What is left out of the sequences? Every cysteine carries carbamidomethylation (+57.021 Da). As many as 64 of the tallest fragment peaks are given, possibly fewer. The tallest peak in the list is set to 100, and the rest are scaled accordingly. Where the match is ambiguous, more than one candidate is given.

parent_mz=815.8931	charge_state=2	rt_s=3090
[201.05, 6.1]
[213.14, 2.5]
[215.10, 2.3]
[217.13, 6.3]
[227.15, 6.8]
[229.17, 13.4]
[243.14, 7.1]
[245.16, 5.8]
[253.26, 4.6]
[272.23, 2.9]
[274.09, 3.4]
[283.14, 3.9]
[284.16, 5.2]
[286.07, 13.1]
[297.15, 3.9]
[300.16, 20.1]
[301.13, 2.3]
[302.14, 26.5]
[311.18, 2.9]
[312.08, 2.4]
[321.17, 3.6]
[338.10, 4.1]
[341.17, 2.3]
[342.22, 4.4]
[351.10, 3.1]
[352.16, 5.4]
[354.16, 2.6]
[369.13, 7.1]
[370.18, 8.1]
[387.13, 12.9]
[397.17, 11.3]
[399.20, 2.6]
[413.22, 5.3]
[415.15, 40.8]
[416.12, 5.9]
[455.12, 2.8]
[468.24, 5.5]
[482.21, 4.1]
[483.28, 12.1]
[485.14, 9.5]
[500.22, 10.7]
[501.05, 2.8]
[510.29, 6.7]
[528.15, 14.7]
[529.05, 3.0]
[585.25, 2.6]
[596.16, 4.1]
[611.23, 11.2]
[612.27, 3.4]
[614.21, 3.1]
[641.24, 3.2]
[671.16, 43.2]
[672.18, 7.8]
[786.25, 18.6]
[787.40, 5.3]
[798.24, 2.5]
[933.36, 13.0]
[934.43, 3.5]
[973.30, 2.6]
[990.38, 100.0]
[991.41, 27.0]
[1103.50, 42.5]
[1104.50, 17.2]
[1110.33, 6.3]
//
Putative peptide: LDGELIGFDGEFYR (very strong)
Mods: none | Mass error: +2.5 ppm | Share of listed intensity explained: 70% | Bonds covered: 11 of 13 | Organism: Bacillus subtilis | Observed mass: 1629.772 Da | Stretches of unproven order: L1-D2, Y13-R14
Identified fragments: 990.38 -> y8; 671.16 -> y5; 1103.50 -> y9; 415.15 -> b4; 991.41 -> y8 isotope; 786.25 -> y6; 1104.50 -> y9 isotope; 528.15 -> b5; 229.17 -> b2; 286.07 -> b3; 933.36 -> y7; 387.13 -> a4; 397.17 -> b4-H2O; 500.22 -> a5; 485.14 -> y3; 672.18 -> y5 isotope; 510.29 -> b5-H2O; 201.05 -> a2; 416.12 -> b4 isotope; 468.24 -> y3-NH3; 787.40 -> y6 isotope; 596.16 -> y4-H2O; 338.10 -> y2; 321.17 -> y2-NH3; 934.43 -> y7 isotope; 641.24 -> b6; 614.21 -> y4; 529.05 -> b5 isotope; 973.30 -> y8-NH3

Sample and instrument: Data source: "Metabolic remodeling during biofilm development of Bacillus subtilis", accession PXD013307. Organism: Bacillus subtilis subsp. subtilis NCIB 3610 = ATCC 6051 = DSM 10. Conditions of this sample: strain: NCIB 3610; material: pellicle biofilm cells; time: 28 h. Proteins were cut into peptides with trypsin. The experiment used HCD for fragmentation. Expect fragment mass errors of up to 0.5 m/z.